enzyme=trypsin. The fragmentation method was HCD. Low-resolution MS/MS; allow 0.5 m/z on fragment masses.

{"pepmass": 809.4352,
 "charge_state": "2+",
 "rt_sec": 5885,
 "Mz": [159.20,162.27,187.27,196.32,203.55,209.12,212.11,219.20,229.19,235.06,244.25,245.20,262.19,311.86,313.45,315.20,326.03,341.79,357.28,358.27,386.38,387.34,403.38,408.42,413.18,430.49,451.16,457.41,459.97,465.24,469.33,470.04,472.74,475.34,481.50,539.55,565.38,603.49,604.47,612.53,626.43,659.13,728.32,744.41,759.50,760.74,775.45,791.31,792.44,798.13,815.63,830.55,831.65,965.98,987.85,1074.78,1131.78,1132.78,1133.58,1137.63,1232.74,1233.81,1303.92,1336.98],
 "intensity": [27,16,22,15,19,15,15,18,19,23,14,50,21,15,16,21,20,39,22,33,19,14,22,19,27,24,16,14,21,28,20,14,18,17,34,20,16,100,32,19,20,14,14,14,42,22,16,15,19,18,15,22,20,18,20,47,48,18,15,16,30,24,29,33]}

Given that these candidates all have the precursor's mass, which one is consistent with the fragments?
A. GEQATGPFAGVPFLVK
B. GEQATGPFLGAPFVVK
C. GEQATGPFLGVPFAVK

A fits best.

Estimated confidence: high, 99%
Fragment ions: 603.49 y5, 759.50 y7, 830.55 y8, 1074.78 y10, 1131.78 y11, 1232.74 y12, 1303.92 y13, 187.27 b2, 315.20 b3, 386.38 b4, 229.19 y2-NH3, 469.33 b5-H2O, 159.20 a2, 358.27 a4, 604.47 y5 isotope, 1132.78 y11 isotope, 1233.81 y12 isotope